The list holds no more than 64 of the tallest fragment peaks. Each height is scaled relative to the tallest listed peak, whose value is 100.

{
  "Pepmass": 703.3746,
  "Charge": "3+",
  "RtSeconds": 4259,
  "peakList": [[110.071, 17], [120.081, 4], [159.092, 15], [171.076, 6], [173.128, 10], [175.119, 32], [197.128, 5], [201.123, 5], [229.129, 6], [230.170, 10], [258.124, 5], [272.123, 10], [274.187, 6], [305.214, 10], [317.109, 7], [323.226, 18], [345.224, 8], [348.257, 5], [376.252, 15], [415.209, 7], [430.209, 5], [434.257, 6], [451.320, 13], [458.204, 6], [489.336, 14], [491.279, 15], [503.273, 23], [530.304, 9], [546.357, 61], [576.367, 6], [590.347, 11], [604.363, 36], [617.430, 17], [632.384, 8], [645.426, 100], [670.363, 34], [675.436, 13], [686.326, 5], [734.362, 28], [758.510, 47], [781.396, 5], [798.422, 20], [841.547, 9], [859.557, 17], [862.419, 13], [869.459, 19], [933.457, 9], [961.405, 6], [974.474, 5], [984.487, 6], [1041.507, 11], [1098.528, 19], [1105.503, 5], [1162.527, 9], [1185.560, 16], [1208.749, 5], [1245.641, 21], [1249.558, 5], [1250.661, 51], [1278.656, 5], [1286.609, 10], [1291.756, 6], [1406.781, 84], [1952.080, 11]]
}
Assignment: [TMTpro]-AIGVLTSGGDAQGM[Oxidation]NAAVR 99%
Mods: a TMTpro tag on the N-terminus and oxidation on M14
Molecular formula: C81[13C]7H151N25[15N]2O30S
Share of listed intensity explained: 55%
Cleavages seen: 15 of 18
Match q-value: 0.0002
Fragment assignments: y(1) +R = 175.119, y(2) +V = 274.187, y(3) +A = 345.224, y(5) +NA = 530.304, y(7) +GM[Oxidation] = 734.362, y(8) +Q = 862.419, y(9) +A = 933.457, y(11) +GD = 1105.503, y(12) +G = 1162.527, y(13) +S = 1249.558, b(1) +[TMTpro]-A = 376.252, b(2) +I = 489.336, b(3) +G = 546.357, b(4) +V = 645.426, b(5) +L = 758.510, b(6) +T = 859.557, y(7)-64 = 670.363, y(8)-64 = 798.422, y(9)-64 = 869.459, y(10)-64 = 984.487, y(11)-64 = 1041.507, y(12)-64 = 1098.528, y(13)-64 = 1185.560, y(14)-64 = 1286.609, b(6)-18 = 841.547, a(1) = 348.257, a(4) = 617.430, int SGGD = 317.109, whole tag = 305.214

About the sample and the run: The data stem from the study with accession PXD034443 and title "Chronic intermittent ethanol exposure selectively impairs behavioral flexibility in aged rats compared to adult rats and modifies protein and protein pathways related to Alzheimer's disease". Source species: Rattus norvegicus. The sample: material: hippocampus; time: young adult (8 weeks old at start); tmt mix: ethanol gavage and water gavage rats; fraction: 7. The proteins were cleaved with trypsin. Mass spectrometer: Q Exactive HF.